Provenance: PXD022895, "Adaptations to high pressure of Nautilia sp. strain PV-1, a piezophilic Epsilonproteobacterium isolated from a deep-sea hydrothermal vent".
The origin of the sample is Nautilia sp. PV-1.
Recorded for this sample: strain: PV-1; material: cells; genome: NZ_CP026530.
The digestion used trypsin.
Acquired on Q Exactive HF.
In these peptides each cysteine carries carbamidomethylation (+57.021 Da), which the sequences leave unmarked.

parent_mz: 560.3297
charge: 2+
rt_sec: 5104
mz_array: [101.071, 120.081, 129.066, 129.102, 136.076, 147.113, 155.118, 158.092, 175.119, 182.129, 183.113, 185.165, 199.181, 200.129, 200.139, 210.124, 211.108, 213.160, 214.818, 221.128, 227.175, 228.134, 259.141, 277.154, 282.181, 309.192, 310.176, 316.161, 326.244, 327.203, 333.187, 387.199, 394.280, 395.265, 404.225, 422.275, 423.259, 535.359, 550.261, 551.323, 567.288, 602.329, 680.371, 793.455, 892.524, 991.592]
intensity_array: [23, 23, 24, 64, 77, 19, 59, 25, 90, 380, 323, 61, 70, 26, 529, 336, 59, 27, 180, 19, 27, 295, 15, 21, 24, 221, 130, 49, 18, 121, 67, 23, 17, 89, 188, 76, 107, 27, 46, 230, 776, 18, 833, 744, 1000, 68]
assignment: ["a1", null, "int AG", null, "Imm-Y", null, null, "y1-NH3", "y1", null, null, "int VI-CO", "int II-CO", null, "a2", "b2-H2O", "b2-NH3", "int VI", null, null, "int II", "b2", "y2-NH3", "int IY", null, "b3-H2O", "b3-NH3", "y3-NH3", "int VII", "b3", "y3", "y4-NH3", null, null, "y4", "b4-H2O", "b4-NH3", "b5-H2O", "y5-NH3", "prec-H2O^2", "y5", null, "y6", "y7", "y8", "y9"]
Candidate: QVVIIYAGTR [confident, 99%]
Modifications: none
Elemental formula: C51H86N14O14
Calculated mass: 1118.6448 Da
Precursor error: +0.0 ppm
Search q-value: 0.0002
Stretches of unproven order: G8-T9